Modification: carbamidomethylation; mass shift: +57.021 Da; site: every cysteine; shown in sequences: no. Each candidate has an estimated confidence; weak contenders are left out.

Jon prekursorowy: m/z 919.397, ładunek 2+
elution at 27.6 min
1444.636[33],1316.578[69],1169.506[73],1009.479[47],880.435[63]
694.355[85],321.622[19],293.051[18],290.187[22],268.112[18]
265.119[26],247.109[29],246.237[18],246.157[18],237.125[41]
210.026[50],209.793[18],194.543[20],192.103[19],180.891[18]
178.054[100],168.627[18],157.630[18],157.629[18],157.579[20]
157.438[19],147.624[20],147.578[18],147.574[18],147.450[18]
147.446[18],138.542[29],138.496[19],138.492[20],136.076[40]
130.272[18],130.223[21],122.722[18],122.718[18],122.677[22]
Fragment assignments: y2 +AR 246.16; y6 694.36; y7 +W 880.44; y8 +E 1009.48; y9 +C 1169.51; y10 +F 1316.58; y12 +GA 1444.64; b2 +YT 265.12; b2-H2O 247.11; a2 237.13; Imm-Y 136.08
Candidate peptides:
#1 YTEGAFCEWGYEVAR (99%)
Molecular formula: C83H112N20O26S; Cleavages seen: 8 of 14; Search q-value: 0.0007; Protein match: Isocitrate dehydrogenase [NADP] (icdA, Q1Q2X7)

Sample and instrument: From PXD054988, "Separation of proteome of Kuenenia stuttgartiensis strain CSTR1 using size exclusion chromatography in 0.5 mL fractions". The specimen is from Candidatus Kuenenia stuttgartensis. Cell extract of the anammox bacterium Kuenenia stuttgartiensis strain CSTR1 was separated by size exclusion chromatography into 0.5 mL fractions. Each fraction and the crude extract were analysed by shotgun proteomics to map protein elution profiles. Enzymatic digestion was performed using trypsin. MS2 spectra: HCD, acquired on Orbitrap Fusion.